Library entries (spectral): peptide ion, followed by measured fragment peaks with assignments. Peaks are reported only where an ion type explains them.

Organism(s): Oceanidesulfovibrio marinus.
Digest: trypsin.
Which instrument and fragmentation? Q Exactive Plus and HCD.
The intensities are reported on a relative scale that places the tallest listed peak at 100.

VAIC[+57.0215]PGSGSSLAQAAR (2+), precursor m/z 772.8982
133.043 26 imm(C(cam))
143.118 8 a2+
171.113 30 b2+
175.119 26 y1+
246.126 4 internal IC[+57.0215]-CO
246.155 7 y2+
274.122 17 internal IC[+57.0215]
284.196 31 b3+
315.110 5 internal C[+57.0215]PG
317.192 6 y3+
345.158 5 internal AIC[+57.0215]
416.231 6 a4+
444.225 7 b4+
516.287 6 y5+
551.286 36 y12++
622.294 6 y13-H2O++
629.368 5 y6+
631.301 21 y13++
716.404 9 y7+
803.432 5 y8+
860.460 14 y9+
947.492 8 y10+
1004.513 13 y11+
1101.564 100 y12+
1261.599 12 y13+
Chance of being right: 0.99

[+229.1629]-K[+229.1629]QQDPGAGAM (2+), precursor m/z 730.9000
150.058 16 y1+
200.103 6 internal AGA
221.095 7 y2+
226.118 10 internal PGA
230.170 44 whole tag
283.139 8 internal PGAG
354.176 19 internal PGAGA
503.227 100 y6+
528.316 10 b5++
556.826 42 b6++
587.427 14 b1+
592.345 74 b7++
620.855 81 b8++
656.374 84 b9++
715.485 7 b2+
721.895 21 prec-H2O++
843.542 10 b3+
958.572 87 b4+
Chance of being right: 0.99

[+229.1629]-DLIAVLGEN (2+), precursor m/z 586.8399
102.055 16 imm(E)
133.061 100 y1+
157.133 9 internal IA-CO
159.077 10 internal GE-CO
171.113 16 internal AV
185.128 9 internal IA
187.071 29 internal GE
230.170 12 whole tag
244.092 29 y2-H2O+
262.103 7 y2+
300.155 14 internal LGE
301.115 11 y3-H2O+
319.125 9 y3+
430.285 5 a2+
432.209 7 y4+
458.280 17 b2+
543.369 5 a3+
571.365 30 b3+
642.402 98 b4+
713.478 8 a5+
741.470 87 b5+
854.553 15 b6+
911.575 9 b7+
1040.618 5 b8+
Chance of being right: 0.99